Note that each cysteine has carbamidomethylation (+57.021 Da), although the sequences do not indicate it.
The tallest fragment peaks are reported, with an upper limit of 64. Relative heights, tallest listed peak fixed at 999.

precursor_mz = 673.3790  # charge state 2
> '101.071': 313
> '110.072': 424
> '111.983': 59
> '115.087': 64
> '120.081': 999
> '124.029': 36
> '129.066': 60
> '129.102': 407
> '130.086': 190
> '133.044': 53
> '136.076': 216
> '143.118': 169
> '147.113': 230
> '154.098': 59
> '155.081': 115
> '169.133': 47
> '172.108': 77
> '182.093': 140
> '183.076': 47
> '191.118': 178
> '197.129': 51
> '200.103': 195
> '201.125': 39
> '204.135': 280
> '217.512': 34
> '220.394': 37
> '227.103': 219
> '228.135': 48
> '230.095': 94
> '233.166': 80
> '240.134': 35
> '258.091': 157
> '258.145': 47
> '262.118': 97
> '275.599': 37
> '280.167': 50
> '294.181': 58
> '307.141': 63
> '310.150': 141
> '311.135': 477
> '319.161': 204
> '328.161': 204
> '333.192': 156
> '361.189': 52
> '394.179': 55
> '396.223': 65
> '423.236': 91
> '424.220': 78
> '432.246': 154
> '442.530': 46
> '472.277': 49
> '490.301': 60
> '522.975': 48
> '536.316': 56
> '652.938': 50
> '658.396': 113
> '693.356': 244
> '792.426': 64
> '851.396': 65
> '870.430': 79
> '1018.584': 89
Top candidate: QAQILVGGFIDGK [99%]
PTMs: none; Formula: C61H100N16O18; Error: +2.4 ppm; Share of listed intensity explained: 59%; Backbone bonds with an ion: 8 of 12; Measured neutral mass: 1344.743 Da; Order not shown by the fragments: Q1-A2, G7-F9
Peak annotations:
> '101.071': 313 a1
> '110.072': 424 ?
> '111.983': 59 ?
> '115.087': 64 ?
> '120.081': 999 immonium F
> '124.029': 36 ?
> '129.066': 60 ?
> '129.102': 407 y1-H2O
> '130.086': 190 y1-NH3
> '133.044': 53 ?
> '136.076': 216 ?
> '143.118': 169 ?
> '147.113': 230 y1
> '154.098': 59 ?
> '155.081': 115 ?
> '169.133': 47 ?
> '172.108': 77 a2
> '182.093': 140 b2-H2O
> '183.076': 47 b2-NH3
> '191.118': 178 ?
> '197.129': 51 ?
> '200.103': 195 b2
> '201.125': 39 ?
> '204.135': 280 y2
> '217.512': 34 ?
> '220.394': 37 ?
> '227.103': 219 ?
> '228.135': 48 ?
> '230.095': 94 ?
> '233.166': 80 ?
> '240.134': 35 ?
> '258.091': 157 ?
> '258.145': 47 ?
> '262.118': 97 internal GGF
> '275.599': 37 ?
> '280.167': 50 ?
> '294.181': 58 ?
> '307.141': 63 ?
> '310.150': 141 b3-H2O
> '311.135': 477 b3-NH3
> '319.161': 204 y3
> '328.161': 204 b3
> '333.192': 156 ?
> '361.189': 52 internal VGGF
> '394.179': 55 ?
> '396.223': 65 ?
> '423.236': 91 b4-H2O
> '424.220': 78 b4-NH3
> '432.246': 154 y4
> '442.530': 46 ?
> '472.277': 49 ?
> '490.301': 60 ?
> '522.975': 48 ?
> '536.316': 56 b5-H2O
> '652.938': 50 ?
> '658.396': 113 ?
> '693.356': 244 y7
> '792.426': 64 y8
> '851.396': 65 ?
> '870.430': 79 ?
> '1018.584': 89 y10

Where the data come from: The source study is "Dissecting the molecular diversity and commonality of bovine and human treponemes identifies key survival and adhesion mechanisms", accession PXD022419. Conditions of this sample: organism: Treponema pedis; material: cell pellet. Protein digestion was performed with trypsin. Data acquired on Q Exactive.